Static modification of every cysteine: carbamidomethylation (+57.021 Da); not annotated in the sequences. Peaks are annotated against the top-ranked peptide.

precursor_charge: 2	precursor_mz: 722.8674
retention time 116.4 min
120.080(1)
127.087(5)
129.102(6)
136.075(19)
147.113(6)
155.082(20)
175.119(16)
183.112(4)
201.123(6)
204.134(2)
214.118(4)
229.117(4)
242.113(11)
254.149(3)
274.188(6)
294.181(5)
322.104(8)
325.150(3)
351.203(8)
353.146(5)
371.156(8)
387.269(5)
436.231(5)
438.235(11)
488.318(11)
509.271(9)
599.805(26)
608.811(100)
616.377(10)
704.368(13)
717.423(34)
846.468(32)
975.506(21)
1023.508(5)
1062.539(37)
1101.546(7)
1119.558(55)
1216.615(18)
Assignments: internal PG-CO (127.087), internal PG (155.082), y1 (175.119), a2 (201.123), b2 (229.117), internal PGS (242.113), y2 (274.188), internal PGSE (371.156), y3 (387.269), y4 (488.318), y11-H2O^2 (599.805), y11^2 (608.811), y5 (616.377), y6 (717.423), y7 (846.468), y8 (975.506), y9 (1062.539), y10-H2O (1101.546), y10 (1119.558), y11 (1216.615)
Ranked matches:
- LDPGSEETQTLVR | 99%
Modified residues: none; Elemental formula: C60H101N17O24; Theoretical neutral mass: 1443.7205 Da; Mass error: -0.2 ppm; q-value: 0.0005; Protein: Elongation factor 1-gamma (EEF1G, P26641); Residues: 402-414; Organism: Homo sapiens; Order not shown by the fragments: L1-D2

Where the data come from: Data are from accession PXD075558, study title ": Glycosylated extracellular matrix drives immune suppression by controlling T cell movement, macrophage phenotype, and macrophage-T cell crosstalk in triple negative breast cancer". Sample origin: Homo sapiens. Protease for the digest: trypsin. Acquired on Q Exactive.